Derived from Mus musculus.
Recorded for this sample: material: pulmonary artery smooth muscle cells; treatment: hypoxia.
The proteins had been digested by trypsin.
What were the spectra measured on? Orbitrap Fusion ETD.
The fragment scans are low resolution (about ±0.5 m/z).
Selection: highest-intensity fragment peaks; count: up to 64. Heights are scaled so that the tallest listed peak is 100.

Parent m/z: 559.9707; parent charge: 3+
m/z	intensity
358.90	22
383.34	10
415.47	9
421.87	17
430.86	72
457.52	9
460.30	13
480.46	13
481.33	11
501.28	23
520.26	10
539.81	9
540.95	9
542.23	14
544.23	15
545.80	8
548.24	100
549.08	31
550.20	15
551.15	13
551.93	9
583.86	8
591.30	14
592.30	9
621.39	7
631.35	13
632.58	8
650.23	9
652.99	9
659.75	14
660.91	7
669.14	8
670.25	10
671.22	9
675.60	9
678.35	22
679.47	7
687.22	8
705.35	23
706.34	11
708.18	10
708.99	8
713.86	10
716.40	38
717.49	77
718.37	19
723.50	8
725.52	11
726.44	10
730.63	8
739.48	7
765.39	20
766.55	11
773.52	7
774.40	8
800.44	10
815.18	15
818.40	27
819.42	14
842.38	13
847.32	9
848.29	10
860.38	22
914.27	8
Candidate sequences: {"ILETTFIPTIEDTGK": "good, 90%"}
Modified residues: none; Calculated mass: 1676.8873 Da; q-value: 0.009; Protein: Vascular cell adhesion protein 1 (Vcam1, P29533); Organism: Mus musculus; Precursor neutral mass: 1676.890 Da; Residues the ladder does not order: I1-F6, P8-K15
Ions assigned: 430.86 = y8^2+, 705.35 = b6, 706.34 = b6 isotope, 717.49 = y13-H2O^2+, 818.40 = b7, 819.42 = b7 isotope, 860.38 = y8